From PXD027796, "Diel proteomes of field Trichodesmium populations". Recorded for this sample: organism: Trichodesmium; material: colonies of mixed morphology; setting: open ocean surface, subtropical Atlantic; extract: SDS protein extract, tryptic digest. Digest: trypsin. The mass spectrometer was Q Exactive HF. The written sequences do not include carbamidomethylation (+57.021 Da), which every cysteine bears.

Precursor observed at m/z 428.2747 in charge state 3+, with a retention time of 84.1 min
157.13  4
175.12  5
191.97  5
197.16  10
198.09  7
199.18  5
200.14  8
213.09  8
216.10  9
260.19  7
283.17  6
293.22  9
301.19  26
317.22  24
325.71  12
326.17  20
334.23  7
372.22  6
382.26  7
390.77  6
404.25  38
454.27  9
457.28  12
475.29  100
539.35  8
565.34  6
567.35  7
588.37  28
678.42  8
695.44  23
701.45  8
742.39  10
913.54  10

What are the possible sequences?
KLKPDLIASGIK 99%

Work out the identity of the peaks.
475.29 y5, 404.25 y4, 588.37 y6, 317.22 y3, 695.44 b6, 326.17 int. PDL, 457.28 y9 2+, 913.54 y9, 454.27 int. LKPD, 216.10 int. ASG, 701.45 y7, 678.42 b6-NH3, 213.09 int. PD, 198.09 int. ASG-H2O, 260.19 y2, 565.34 b5-NH3, 283.17 b5-NH3 2+

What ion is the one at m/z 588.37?
m/z 588.37 is y6: the last 6 residues (IASGIK), charge 1+.

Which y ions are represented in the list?
y2, y3, y4, y5, y6, y7 and y9.